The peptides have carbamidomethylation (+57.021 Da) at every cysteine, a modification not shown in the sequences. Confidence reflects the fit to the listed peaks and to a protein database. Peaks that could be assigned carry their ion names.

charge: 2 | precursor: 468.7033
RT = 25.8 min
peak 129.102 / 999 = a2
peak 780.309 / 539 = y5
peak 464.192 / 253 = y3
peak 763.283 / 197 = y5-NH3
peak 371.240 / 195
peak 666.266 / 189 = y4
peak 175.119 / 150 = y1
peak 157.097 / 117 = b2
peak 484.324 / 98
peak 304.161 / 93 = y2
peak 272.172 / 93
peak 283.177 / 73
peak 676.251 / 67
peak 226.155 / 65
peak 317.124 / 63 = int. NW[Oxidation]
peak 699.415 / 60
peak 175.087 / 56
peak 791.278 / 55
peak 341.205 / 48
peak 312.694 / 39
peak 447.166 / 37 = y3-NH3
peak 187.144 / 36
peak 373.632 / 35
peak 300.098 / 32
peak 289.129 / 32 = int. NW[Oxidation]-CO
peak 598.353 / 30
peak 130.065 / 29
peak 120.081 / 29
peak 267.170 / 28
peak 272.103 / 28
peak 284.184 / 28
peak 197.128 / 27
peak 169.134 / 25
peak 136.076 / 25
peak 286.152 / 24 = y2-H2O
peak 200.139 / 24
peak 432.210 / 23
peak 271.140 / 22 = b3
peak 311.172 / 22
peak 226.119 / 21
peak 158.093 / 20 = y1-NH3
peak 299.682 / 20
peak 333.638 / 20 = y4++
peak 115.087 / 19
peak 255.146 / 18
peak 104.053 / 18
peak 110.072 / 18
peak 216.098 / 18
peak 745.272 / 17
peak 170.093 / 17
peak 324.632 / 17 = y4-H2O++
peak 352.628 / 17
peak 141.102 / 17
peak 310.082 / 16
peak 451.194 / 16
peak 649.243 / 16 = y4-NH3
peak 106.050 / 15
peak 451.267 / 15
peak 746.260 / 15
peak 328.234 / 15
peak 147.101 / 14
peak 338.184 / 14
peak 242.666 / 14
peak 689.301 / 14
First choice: GVNW[Oxidation]CER
Certainty: strong
Precursor error: +0.1 ppm
Intensity explained: 63%
Bond coverage: 5 of 6
Species: Homo sapiens
Observed mass: 935.392 Da

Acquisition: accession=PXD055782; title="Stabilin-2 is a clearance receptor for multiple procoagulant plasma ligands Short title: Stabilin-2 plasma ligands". Sample source (organism): Homo sapiens. The sample was digested using trypsin. MS instrument: Q Exactive | fragmentation: HCD.